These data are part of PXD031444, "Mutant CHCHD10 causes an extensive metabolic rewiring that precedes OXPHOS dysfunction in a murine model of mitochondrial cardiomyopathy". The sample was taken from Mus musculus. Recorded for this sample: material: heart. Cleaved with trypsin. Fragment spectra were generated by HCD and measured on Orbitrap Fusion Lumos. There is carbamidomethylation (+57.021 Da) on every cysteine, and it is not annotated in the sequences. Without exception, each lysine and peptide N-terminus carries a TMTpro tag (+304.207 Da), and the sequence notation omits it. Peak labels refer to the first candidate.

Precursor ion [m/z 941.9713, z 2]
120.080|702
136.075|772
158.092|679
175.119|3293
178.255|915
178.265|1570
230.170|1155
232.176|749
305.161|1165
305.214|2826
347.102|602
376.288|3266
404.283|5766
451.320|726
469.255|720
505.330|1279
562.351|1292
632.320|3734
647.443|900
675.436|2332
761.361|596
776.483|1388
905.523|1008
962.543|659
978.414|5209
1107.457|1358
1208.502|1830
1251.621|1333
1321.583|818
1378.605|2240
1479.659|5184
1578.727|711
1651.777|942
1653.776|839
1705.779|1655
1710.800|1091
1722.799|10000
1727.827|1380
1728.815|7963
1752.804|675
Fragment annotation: 175.119 = y1; 469.255 = y3; 632.320 = y4; 761.361 = y5; 978.414 = y7; 1107.457 = y8; 1208.502 = y9; 1321.583 = y10; 1378.605 = y11; 1479.659 = y12; 404.283 = b1; 505.330 = b2; 562.351 = b3; 675.436 = b4; 776.483 = b5; 905.523 = b6; 962.543 = b7; 1251.621 = b9; 158.092 = y1-NH3; 305.161 = y2-NH3; 376.288 = a1; 647.443 = a4; 347.102 = internal EGC; 120.080 = immonium F; 136.075 = immonium Y; 305.214 = cleaved tag
Ranked matches:
#1 VTGLTEGCEYFFR | 0.99
Chemical formula: C79[13C]7H128N18[15N]2O25S
Calculated mass: 1881.9256 Da
Bonds covered: 11 of 12
Protein: Titin (Ttn, A2ASS6)
Protein positions: 22717-22729
Organism: Mus musculus
Measured neutral mass: 1881.928 Da
Residues whose order the peaks leave open: none